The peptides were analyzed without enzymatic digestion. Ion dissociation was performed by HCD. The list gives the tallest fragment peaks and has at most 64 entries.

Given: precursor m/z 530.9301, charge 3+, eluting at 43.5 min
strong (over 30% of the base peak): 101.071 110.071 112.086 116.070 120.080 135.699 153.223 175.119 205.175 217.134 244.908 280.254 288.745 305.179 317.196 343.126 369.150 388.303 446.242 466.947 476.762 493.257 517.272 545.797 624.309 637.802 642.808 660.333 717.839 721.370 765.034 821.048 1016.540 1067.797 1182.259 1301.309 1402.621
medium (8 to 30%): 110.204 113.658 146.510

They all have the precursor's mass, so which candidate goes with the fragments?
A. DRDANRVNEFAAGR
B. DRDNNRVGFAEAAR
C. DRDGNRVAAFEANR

Best fit: B
The number of matched b and y ions is 2 for A, 8 for B and 3 for C.

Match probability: 99%
What each peak is: 112.086 R-NH3 immonium, 120.080 F immonium, 175.119 y1, 317.196 y3, 369.150 b3-H2O, 446.242 y4, 517.272 y5, 545.797 y10²⁺, 637.802 b11²⁺, 660.333 y12²⁺, 721.370 y7